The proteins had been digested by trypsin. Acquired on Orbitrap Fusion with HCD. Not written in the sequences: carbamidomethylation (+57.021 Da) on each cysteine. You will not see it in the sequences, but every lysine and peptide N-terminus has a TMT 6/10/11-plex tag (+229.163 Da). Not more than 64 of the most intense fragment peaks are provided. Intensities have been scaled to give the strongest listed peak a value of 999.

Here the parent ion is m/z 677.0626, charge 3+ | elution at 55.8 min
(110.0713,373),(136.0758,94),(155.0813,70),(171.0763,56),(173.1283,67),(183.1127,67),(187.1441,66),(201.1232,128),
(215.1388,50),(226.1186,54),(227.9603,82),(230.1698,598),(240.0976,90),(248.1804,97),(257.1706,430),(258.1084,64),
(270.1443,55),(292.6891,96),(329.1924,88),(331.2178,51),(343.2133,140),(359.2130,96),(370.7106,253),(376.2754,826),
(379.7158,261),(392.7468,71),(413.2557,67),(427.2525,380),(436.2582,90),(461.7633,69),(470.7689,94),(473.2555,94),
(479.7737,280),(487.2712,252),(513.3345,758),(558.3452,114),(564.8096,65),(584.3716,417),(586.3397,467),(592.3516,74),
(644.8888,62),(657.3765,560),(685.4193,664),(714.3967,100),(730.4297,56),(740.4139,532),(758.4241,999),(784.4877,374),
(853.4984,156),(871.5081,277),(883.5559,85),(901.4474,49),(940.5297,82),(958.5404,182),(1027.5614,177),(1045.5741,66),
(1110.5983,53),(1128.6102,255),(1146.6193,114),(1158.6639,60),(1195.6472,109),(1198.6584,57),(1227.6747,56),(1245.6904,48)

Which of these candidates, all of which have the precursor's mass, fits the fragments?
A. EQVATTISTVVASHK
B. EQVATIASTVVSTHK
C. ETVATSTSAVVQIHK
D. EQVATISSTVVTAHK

Candidate D, EQVATISSTVVTAHK.

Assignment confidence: secure
Identified fragments: 376.2754 (y1) | 513.3345 (y2) | 257.1706 (y2(2+)) | 584.3716 (y3) | 292.6891 (y3(2+)) | 685.4193 (y4) | 343.2133 (y4(2+)) | 784.4877 (y5) | 392.7468 (y5(2+)) | 883.5559 (y6) | 1158.6639 (y9) | 359.2130 (b1) | 487.2712 (b2) | 586.3397 (b3) | 657.3765 (b4) | 758.4241 (b5) | 871.5081 (b6) | 958.5404 (b7) | 1045.5741 (b8) | 1146.6193 (b9) | 1245.6904 (b10) | 740.4139 (b5-H2O) | 853.4984 (b6-H2O) | 940.5297 (b7-H2O) | 1027.5614 (b8-H2O) | 1128.6102 (b9-H2O) | 1227.6747 (b10-H2O) | 331.2178 (a1) | 558.3452 (a3) | 730.4297 (a5) | 173.1283 (internal-IS-CO) | 183.1127 (internal-IS-H2O) | 187.1441 (internal-TI-CO) | 201.1232 (internal-IS) | 215.1388 (internal-TI) | 110.0713 (imm(H)) | 230.1698 (cleaved tag)